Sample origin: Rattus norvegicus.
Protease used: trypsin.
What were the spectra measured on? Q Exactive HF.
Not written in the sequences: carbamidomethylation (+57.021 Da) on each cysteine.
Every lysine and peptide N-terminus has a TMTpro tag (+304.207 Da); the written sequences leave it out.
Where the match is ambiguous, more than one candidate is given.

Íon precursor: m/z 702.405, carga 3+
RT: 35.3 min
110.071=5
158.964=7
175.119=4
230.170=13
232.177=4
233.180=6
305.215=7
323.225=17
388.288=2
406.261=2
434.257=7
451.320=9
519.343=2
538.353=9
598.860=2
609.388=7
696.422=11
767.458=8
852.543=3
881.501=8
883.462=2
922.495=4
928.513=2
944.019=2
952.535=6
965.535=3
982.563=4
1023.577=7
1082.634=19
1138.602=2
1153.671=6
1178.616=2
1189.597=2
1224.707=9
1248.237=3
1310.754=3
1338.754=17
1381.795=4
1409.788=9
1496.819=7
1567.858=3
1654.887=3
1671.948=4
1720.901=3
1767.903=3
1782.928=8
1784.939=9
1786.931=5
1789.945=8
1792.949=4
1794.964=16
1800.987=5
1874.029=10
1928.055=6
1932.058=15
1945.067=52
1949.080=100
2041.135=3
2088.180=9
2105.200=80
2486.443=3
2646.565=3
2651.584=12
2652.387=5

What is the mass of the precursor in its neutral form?
The m/z less the proton mass (1.00728), all multiplied by 3, is 2104.193 Da.

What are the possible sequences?
ETKN[Deamidated]AANASASK
Conf.: 0.99

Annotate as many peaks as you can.
2105.20 precursor
1082.63 b4
1338.75 b7
696.42 y4
1409.79 b8
451.32 y1
538.35 y2
1224.71 b6
767.46 y5
881.50 y6
1023.58 y8
609.39 y3
305.22 tag ion
434.26 b1
1496.82 b9
1153.67 b5
952.54 y7
1381.80 a8
1671.95 y11
1654.89 b11
1567.86 b10
1310.75 a7
406.26 a1
1138.60 y9

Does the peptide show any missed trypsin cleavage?
Yes, 1; the enzyme did not cut after K3.

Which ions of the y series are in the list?
y1, y2, y3, y4, y5, y6, y7, y8, y9 and y11.

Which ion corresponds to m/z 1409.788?
That's b8 at m/z 1409.788, in other words the first 8 residues (ETKNAANA), charge 1+.